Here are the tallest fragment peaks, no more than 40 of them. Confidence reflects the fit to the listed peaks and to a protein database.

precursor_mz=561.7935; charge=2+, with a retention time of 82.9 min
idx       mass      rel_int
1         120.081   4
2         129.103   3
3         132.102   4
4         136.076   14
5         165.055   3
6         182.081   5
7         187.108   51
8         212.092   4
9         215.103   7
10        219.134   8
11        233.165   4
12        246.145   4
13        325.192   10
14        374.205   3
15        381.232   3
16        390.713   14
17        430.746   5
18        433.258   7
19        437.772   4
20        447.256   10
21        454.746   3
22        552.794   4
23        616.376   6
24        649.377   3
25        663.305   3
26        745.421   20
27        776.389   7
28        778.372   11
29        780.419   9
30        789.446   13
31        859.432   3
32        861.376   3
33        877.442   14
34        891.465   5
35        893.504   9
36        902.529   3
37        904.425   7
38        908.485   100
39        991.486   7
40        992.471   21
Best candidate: DVYERLTNL
Est. probability: 99%
PTMs: none
Formula: C49H79N13O17
Error: +0.7 ppm
Species: Homo sapiens
Precursor neutral mass: 1121.572 Da
Fragment ions: 132.102 y_1+ | 246.145 y_2+ | 616.376 y_5+ | 745.421 y_6+ | 908.485 y_7+ | 454.746 y_7++ | 215.103 b_2+ | 663.305 b_5+ | 776.389 b_6+ | 877.442 b_7+ | 991.486 b_8+ | 891.465 y_7-NH3+ | 859.432 b_7-H2O+ | 187.108 a_2+ | 136.076 imm Y

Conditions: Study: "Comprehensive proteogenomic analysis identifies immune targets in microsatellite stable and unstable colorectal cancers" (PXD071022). This one is from Homo sapiens. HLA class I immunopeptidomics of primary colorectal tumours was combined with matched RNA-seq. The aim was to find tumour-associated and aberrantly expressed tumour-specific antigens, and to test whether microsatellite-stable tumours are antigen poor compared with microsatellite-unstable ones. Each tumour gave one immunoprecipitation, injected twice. Sample conditions: material: primary tumor tissue (colon); clinical group: colorectal adenocarcinoma; extract: HLA class I peptides (W6/32 immunoprecipitation). The samples were not digested with a protease. Acquisition was done on Orbitrap Ascend.